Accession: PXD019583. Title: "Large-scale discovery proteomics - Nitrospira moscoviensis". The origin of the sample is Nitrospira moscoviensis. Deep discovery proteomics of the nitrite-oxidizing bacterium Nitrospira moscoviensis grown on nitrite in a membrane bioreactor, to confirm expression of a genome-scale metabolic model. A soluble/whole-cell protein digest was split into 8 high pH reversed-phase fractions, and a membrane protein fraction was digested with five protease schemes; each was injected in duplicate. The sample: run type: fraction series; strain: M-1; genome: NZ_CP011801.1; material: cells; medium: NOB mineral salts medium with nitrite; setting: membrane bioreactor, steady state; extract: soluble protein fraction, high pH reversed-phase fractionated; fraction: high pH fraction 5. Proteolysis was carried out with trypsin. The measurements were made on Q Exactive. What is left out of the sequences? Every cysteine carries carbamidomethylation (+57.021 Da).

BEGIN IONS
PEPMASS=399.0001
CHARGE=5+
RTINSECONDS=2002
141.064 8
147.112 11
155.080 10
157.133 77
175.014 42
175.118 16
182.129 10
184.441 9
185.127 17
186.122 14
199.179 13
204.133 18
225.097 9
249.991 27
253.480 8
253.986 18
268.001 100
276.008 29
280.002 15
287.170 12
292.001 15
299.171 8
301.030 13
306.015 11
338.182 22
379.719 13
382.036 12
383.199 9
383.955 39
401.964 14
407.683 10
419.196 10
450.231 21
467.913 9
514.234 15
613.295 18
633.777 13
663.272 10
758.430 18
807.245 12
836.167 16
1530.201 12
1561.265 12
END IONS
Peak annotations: 147.112 (y1), 204.133 (y2), 514.234 (y4), 407.683 (y6²⁺), 633.777 (y10²⁺), 185.127 (b2), 186.122 (y2-H2O), 287.170 (y3-CH4SO), 450.231 (y4-CH4SO), 613.295 (y5-CH4SO), 157.133 (a2), 299.171 (LAN internal), 338.182 (HLS internal)
Rank 1: ALLANNKDHLSHYYM[Oxidation]GK - 90%
Modifications: oxidation on M15; Elemental formula: C88H135N25O26S; Theoretical neutral mass: 1989.9731 Da; Share of listed intensity explained: 32%; Bonds covered: 6 of 16; Protein: Peptidase M48 domain-containing protein (NITMOv2_1069, A0A0K2G986); Location: 326-342; Neutral mass: 1989.964 Da; Residues whose order the peaks leave open: A1-L2, L3-K7, D8-S11, H12-Y13, Y14-M15